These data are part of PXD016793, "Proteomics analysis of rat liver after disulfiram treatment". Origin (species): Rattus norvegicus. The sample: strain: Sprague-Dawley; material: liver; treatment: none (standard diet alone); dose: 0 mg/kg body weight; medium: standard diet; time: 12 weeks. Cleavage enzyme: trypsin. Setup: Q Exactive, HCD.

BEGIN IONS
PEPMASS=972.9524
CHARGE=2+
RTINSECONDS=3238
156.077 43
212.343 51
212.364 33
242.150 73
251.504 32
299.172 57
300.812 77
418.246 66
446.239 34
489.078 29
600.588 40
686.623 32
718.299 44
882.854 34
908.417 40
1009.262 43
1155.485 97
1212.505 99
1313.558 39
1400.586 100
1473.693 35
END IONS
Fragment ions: [(1400.586, "y(14)+"), (1212.505, "y(12)+"), (1155.485, "y(11)+"), (242.150, "b(2)+"), (418.246, "a(4)+"), (299.172, "b(3)+"), (718.299, "y(7)+"), (156.077, "y(1)+"), (1313.558, "y(13)+"), (446.239, "b(4)+")]
Leading candidate: LQGFVSTGPPQDSGHSGHH - 99%
Elemental formula: C83H121N27O28; Monoisotopic mass: 1943.8874 Da; Precursor mass error: +1.4 ppm; Backbone bonds with an ion: 9 of 18; Observed mass: 1943.890 Da; Residues the ladder does not order: L1-Q2, P9-D12, S13-H18